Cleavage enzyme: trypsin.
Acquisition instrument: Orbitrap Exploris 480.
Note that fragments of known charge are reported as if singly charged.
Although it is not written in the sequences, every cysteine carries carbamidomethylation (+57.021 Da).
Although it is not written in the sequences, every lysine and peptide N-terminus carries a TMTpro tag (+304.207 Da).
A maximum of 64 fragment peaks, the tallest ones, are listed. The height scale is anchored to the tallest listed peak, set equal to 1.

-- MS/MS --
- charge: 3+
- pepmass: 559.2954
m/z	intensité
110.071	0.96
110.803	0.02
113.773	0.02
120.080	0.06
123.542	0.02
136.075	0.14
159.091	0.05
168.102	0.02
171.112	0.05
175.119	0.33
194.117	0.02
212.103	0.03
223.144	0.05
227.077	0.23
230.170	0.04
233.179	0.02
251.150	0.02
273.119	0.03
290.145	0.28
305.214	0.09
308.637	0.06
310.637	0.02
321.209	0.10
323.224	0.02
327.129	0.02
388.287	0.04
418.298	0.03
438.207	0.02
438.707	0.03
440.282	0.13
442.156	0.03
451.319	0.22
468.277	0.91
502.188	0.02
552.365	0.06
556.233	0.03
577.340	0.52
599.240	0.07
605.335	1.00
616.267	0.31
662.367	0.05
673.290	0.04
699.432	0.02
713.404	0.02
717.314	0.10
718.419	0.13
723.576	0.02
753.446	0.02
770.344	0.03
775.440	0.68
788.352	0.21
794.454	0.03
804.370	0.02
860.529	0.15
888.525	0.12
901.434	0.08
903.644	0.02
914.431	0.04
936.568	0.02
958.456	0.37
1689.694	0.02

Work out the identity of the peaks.
imm(H): 110.071
imm(Y): 136.075
internal-LG: 171.112
y1+: 175.119
internal-PN: 212.103
internal-HL: 251.150
y2-NH3+: 273.119
y2+: 290.145
intact tag: 305.214
y5++: 308.637
internal-PND: 327.129
a1+: 440.282
internal-PNDD: 442.156
b1+: 468.277
y4-NH3+: 502.188
a2+: 577.340
y5-NH3+: 599.240
b2+: 605.335
y5+: 616.267
y6+: 717.314
b3+: 718.419
y7-H2O+: 770.344
b4+: 775.440
y7+: 788.352
a5+: 860.529
b5+: 888.525
y8+: 901.434
y9+: 958.456

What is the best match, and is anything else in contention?
YHLGLATPNDDR [0.99]

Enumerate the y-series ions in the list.
y1, y2, y5, y6, y7, y8 and y9.

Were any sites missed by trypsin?
None were missed.

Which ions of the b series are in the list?
b1, b2, b3, b4 and b5.